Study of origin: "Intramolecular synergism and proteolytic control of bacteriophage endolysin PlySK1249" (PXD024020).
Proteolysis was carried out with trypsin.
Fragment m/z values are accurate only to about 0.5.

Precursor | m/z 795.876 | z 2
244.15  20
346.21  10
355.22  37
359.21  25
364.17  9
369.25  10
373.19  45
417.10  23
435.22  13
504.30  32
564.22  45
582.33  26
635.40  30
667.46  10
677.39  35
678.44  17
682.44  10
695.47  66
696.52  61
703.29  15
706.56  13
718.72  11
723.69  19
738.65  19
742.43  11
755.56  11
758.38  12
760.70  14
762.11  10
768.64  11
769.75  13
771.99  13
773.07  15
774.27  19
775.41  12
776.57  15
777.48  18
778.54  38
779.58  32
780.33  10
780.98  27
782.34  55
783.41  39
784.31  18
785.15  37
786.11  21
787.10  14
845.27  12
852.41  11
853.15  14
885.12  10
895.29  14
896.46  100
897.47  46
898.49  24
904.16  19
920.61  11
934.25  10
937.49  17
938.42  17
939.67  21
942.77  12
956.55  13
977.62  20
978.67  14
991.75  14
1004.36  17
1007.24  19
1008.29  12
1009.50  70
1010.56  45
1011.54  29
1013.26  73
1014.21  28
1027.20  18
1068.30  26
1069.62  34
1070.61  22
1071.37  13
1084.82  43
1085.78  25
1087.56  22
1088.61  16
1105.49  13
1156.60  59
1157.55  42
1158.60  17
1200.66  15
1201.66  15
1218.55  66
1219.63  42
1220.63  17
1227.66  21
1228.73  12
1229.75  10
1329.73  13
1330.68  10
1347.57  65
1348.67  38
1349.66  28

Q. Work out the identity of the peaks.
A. y2 (244.15) | b3-18 (346.21) | b3 (364.17) | y3 (373.19) | b4-18 (417.10) | b4 (435.22) | y4 (504.30) | b5-18 (564.22) | b5 (582.33) | y5 (635.40) | b6-18 (677.39) | b6-18+i (678.44) | b6 (695.47) | y6 (782.34) | y7 (896.46) | y7+i (897.47) | b8 (956.55) | y8 (1009.50) | y8+i (1010.56) | b9 (1087.56) | b9+i (1088.61) | y9 (1156.60) | y9+i (1157.55) | b10 (1218.55) | b10+i (1219.63) | y10 (1227.66) | y10+i (1228.73) | b11 (1347.57) | b11+i (1348.67)

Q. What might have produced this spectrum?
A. EAYAFINFMMEPK
Confidence: 99%

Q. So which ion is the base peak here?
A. Assignment for m/z 896.46: y7, i.e. the last 7 residues (NFMMEPK), charge 1+.